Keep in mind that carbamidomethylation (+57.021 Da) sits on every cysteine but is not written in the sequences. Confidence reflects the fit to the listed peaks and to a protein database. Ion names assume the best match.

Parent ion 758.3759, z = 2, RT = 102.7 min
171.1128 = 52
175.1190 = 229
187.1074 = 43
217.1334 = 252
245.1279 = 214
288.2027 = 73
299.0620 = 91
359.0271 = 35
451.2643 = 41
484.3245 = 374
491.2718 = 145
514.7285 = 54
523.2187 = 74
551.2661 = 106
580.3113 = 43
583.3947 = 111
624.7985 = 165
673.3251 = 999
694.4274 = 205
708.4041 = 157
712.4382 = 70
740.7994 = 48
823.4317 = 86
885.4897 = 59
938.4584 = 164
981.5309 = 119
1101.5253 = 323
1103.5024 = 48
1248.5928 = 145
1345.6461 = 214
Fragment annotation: y1 +R 175.1190, y3 +LY 451.2643, y4 +E 580.3113, y5 +K 708.4041, y6 +D 823.4317, y7 +D 938.4584, y8 +Y 1101.5253, y8++ 551.2661, y9 +F 1248.5928, y9++ 624.7985, y10 +P 1345.6461, y10++ 673.3251, b2 +GI 171.1128, int. PF-CO 217.1334, int. PF 245.1279, int. PFYD 523.2187
Candidate peptides:
#1 GIPFYDDKELYR	very high
Chemical formula: C71H102N16O21
Monoisotopic mass: 1514.7405 Da
Share of listed intensity explained: 69%
Protein match: N(4)-bis(aminopropyl)spermidine synthase (bpsA, O67635)
Protein positions: 102-113
Taxon: Aquifex aeolicus
Precursor neutral mass: 1514.737 Da
Residues whose order the peaks leave open: G1-I2, L10-Y11

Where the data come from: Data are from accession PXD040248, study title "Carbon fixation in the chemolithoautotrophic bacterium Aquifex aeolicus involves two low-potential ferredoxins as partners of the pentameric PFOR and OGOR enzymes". The sample was prepared from Aquifex aeolicus. Sample details: strain: VF5; material: cells; medium: SME mineral medium with H2/CO2 and thiosulfate; time: late exponential phase; extract: soluble fraction. The sample was digested using trypsin. Data were collected with HCD fragmentation on Q Exactive.